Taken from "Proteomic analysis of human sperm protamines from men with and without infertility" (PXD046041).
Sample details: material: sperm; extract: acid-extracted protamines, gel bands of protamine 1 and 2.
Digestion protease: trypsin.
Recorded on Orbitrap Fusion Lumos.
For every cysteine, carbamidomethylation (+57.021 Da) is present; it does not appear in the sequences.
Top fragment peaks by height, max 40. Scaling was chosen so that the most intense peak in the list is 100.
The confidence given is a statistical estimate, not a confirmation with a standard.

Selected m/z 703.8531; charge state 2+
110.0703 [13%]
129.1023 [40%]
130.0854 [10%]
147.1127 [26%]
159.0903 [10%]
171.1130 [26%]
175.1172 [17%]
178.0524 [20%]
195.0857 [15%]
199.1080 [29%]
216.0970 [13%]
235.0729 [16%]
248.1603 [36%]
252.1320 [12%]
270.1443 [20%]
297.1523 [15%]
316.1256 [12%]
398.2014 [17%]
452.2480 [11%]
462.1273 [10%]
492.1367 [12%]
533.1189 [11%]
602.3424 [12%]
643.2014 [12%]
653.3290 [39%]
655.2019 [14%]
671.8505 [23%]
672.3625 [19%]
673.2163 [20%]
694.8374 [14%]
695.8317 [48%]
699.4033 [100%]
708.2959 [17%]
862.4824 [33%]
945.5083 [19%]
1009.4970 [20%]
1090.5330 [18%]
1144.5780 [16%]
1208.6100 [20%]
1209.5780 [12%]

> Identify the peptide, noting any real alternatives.
TPAQM[Oxidation]YPGPTVTK (99%)

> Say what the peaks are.
mz,ion
147.1127,y1
248.1603,y2
602.3424,y6
699.4033,y7
862.4824,y8
1009.4970,y9
1208.6100,y11
653.3290,y12(2+)
199.1080,b2
270.1443,b3
398.2014,b4
708.2959,b6
129.1023,y1-18
130.0854,y1-17
945.5083,y9-64
252.1320,b3-18
171.1130,a2
671.8505,precursor-64(2+)
694.8374,precursor-18(2+)
452.2480,int PGPTV

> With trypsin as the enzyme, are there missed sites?
No site was missed.

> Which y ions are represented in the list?
y1, y2, y6, y7, y8, y9, y11 and y12.

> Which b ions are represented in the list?
b2, b3, b4 and b6.

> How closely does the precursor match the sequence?
Calculation gives m/z 703.8529, hence an error of +0.4 ppm.